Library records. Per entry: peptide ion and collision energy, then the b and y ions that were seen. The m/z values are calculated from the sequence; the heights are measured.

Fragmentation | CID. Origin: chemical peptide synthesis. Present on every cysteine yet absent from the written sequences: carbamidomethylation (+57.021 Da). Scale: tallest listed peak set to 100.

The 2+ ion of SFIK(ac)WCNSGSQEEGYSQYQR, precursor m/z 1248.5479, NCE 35
466.241 18 y3
518.297 14 b4
594.299 18 y4
644.284 1 y10²⁺
681.331 94 y5
687.800 2 y11²⁺
704.377 19 b5
826.854 2 b14²⁺
844.395 19 y6
864.407 13 b6
896.863 2 y15²⁺
901.416 100 y7
951.902 1 b16²⁺
978.450 11 b7
989.903 25 y16²⁺
1030.459 53 y8
1065.482 30 b8
1074.956 62 y17²⁺
1122.504 16 b9
1131.498 17 y18²⁺
1159.501 64 y9
1161.492 2 b19²⁺
1209.536 11 b10
1287.560 26 y10
1337.594 13 b11
1374.592 25 y11
1431.614 64 y12
1466.637 22 b12
1518.646 53 y13
1595.679 37 b13
1632.688 40 y14
1652.701 7 b14
1792.719 60 y15
1815.764 36 b15
1902.796 8 b16
1978.798 47 y16

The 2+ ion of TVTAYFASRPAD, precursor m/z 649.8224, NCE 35
201.123 2 b2
302.171 2 b3
373.208 62 b4
463.722 1 y8²⁺
547.785 3 b10²⁺
549.764 7 y10²⁺
616.305 15 y6
683.340 3 b6
926.437 100 y8
997.510 6 b9
1094.563 3 b10
1098.521 15 y10

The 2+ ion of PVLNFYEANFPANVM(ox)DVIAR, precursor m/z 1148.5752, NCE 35
359.240 3 y3
424.255 2 b4
458.309 3 y4
571.324 4 b5
573.336 2 y5
717.364 2 y13²⁺
720.371 6 y6
734.387 3 b6
819.439 5 y7
863.430 5 b7
933.482 7 y8
934.467 9 b8
936.951 1 y16²⁺
1004.519 5 y9
1048.510 9 b9
1050.515 4 y18²⁺
1101.572 100 y10
1195.578 26 b10
1248.641 22 y11
1362.683 17 y12
1363.668 15 b12
1433.721 15 y13
1562.763 8 y14
1576.779 3 b14
1725.827 6 y15
1872.895 1 y16
1937.910 2 b17

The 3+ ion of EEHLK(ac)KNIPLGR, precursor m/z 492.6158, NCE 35
221.642 11 y4²⁺
232.140 2 y2
345.224 3 y3
396.151 3 b3
399.253 3 y7²⁺
404.222 2 b6²⁺
442.277 100 y4
461.243 7 b7²⁺
484.306 8 y8²⁺
509.235 64 b4
517.785 42 b8²⁺
540.848 2 y9²⁺
555.361 5 y5
609.378 9 y10²⁺
622.854 1 b10²⁺
669.404 5 y6
673.899 2 y11²⁺
679.341 6 b5
797.499 1 y7
807.436 3 b6
1034.563 1 b8